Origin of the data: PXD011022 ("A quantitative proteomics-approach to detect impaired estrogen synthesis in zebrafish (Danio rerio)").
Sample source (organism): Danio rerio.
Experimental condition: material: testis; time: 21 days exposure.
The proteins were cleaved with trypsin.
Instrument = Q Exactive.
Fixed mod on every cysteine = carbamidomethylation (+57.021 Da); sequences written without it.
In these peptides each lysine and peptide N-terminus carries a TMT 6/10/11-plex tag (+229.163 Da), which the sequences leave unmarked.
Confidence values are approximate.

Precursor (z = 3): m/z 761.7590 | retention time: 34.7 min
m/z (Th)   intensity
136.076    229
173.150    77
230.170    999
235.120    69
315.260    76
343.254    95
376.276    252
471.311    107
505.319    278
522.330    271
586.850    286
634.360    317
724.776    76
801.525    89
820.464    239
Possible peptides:
1. DKVLEEYQSVEEK - near certain, 99%
Elemental formula: C93[13C]12H170N19[15N]3O33; Theoretical neutral mass: 2282.2614 Da; Bond coverage: 7 of 12; Source protein: Tropomyosin alpha-1 chain isoform X18 (tpm1, A0AB32TJD6); Precursor neutral mass: 2282.255 Da; Order not shown by the fragments: D1-V3, L4-E5, Y7-Q8, S9-V10
Identified fragments: 136.076 (imm. Y), 230.170 (intact tag), 376.276 (y1), 505.319 (y2), 522.330 (b5++), 586.850 (b6++), 634.360 (y3), 801.525 (b3), 820.464 (y5)